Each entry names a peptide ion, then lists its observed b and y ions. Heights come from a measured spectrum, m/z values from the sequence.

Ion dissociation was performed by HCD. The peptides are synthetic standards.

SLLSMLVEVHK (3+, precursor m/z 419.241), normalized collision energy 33
147.1128 Th, 0.23 y1+
201.1234 Th, 0.91 b2+
284.1717 Th, 1.00 y2+
314.2074 Th, 0.16 b3+
362.7213 Th, 0.08 y6++
383.2401 Th, 0.35 y3+
401.2395 Th, 0.10 b4+
471.7575 Th, 0.11 y8++
512.2827 Th, 0.37 y4+
611.3511 Th, 0.69 y5+
724.4352 Th, 0.69 y6+
855.4757 Th, 0.21 y7+
942.5077 Th, 0.35 y8+

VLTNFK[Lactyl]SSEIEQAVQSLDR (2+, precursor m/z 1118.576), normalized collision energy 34
175.1190 Th, 0.46 y1+
213.1598 Th, 0.21 b2+
290.1459 Th, 0.11 y2+
314.2074 Th, 0.09 b3+
403.2299 Th, 0.05 y3+
428.2504 Th, 0.06 b4+
490.2620 Th, 0.29 y4+
575.3188 Th, 0.14 b5+
618.3206 Th, 0.31 y5+
717.3890 Th, 0.25 y6+
788.4261 Th, 0.27 y7+
862.4669 Th, 0.06 b7+
916.4847 Th, 0.28 y8+
1045.5272 Th, 0.54 y9+
1158.6113 Th, 0.35 y10+
1287.6539 Th, 0.21 y11+
1374.6859 Th, 0.43 y12+
1461.7180 Th, 1.00 y13+
1661.8341 Th, 0.38 y14+
1808.9025 Th, 0.07 y15+
1922.9454 Th, 0.04 y16+

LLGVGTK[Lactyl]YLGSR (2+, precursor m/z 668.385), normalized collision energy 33
175.1190 Th, 0.12 y1+
227.1754 Th, 0.28 b2+
262.1510 Th, 0.03 y2+
284.1969 Th, 0.35 b3+
319.1725 Th, 0.15 y3+
383.2653 Th, 0.02 b4+
398.2216 Th, 0.02 y6++
432.2565 Th, 0.09 y4+
448.7455 Th, 0.03 y7++
477.2562 Th, 0.03 y8++
526.7904 Th, 0.03 y9++
555.3011 Th, 0.01 y10++
595.3198 Th, 0.22 y5+
795.4359 Th, 0.18 y6+
896.4836 Th, 0.15 y7+
953.5051 Th, 1.00 y8+
1052.5735 Th, 0.12 y9+
1109.5950 Th, 0.85 y10+
1222.6790 Th, 0.06 y11+

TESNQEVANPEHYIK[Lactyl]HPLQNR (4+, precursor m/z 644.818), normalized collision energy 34
175.1190 Th, 0.11 y1+
231.0975 Th, 0.53 b2+
289.1619 Th, 0.05 y2+
314.1823 Th, 0.23 y5++
318.1296 Th, 0.07 b3+
382.7117 Th, 0.03 y6++
417.2205 Th, 0.14 y3+
432.1725 Th, 0.02 b4+
459.9177 Th, 0.05 y10+++
482.7698 Th, 0.06 y7++
530.3045 Th, 0.08 y4+
535.2828 Th, 0.18 y12+++
539.3118 Th, 0.02 y8++
560.2311 Th, 0.03 b5+
573.2971 Th, 0.07 y13+++
596.9762 Th, 0.10 y14+++
620.8435 Th, 0.11 y9++
627.3573 Th, 1.00 y5+
629.9990 Th, 0.08 y15+++
673.0132 Th, 0.02 y16+++
689.2737 Th, 0.02 b6+
689.3729 Th, 0.29 y10++
753.8942 Th, 0.06 y11++
764.4162 Th, 0.39 y6+
802.4206 Th, 0.71 y12++
859.4421 Th, 0.18 y13++
894.9606 Th, 0.42 y14++
944.4948 Th, 0.22 y15++
964.5323 Th, 0.26 y7+
1009.0161 Th, 0.13 y16++
1073.0454 Th, 0.03 y17++
1077.6163 Th, 0.19 y8+
1240.6797 Th, 0.17 y9+
1377.7386 Th, 0.07 y10+
1603.8340 Th, 0.03 y12+

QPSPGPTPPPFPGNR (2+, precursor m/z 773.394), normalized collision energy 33
175.1190 Th, 0.08 y1+
226.1186 Th, 0.08 b2+
289.1619 Th, 0.01 y2+
313.1506 Th, 0.08 b3+
346.1833 Th, 0.02 y3+
392.7086 Th, 0.12 y7++
441.2350 Th, 0.32 y8++
443.2361 Th, 0.29 y4+
467.2249 Th, 0.01 b5+
540.2853 Th, 0.02 y10++
568.7960 Th, 0.02 y11++
590.3045 Th, 0.03 y5+
617.3224 Th, 0.14 y12++
660.8384 Th, 0.07 y13++
665.3253 Th, 0.01 b7+
687.3573 Th, 0.16 y6+
784.4100 Th, 0.30 y7+
881.4628 Th, 1.00 y8+
982.5105 Th, 0.07 y9+
1079.5632 Th, 0.17 y10+
1136.5847 Th, 0.13 y11+
1233.6375 Th, 0.30 y12+
1320.6696 Th, 0.21 y13+